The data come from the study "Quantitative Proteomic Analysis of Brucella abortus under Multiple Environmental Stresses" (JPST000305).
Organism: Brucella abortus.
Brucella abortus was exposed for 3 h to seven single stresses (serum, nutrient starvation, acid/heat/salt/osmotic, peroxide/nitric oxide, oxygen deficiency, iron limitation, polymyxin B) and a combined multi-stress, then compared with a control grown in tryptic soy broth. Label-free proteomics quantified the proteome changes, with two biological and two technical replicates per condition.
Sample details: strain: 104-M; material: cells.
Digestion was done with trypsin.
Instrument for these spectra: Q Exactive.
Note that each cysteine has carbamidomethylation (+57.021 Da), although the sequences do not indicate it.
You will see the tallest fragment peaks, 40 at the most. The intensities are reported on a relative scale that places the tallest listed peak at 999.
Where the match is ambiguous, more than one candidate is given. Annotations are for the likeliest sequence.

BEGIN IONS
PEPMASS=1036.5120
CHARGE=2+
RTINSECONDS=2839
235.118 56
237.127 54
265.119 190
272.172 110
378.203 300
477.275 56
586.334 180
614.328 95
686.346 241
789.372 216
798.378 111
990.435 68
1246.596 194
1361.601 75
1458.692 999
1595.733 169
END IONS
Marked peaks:
  272.172 y2 +PR
  686.346 y6
  1246.596 y12
  1458.692 y14 +PD
  1595.733 y15 +H
  798.378 y15++
  265.119 b2 +TY
  378.203 b3 +L
  477.275 b4 +V
  614.328 b5 +H
  789.372 y15-H2O++
  237.127 a2
  586.334 a5
  235.118 HP internal
Best match: TYLVHPDGAGEFVPTSEPR
Reliability: 0.90
Alternatives: none
Modifications: none
Chemical formula: C93H138N24O30
Calculated monoisotopic mass: 2071.0011 Da
Mass error: +4.0 ppm
Stretches of unproven order: T1-Y2, P6-D7, G8-V13, P14-E17, P18-R19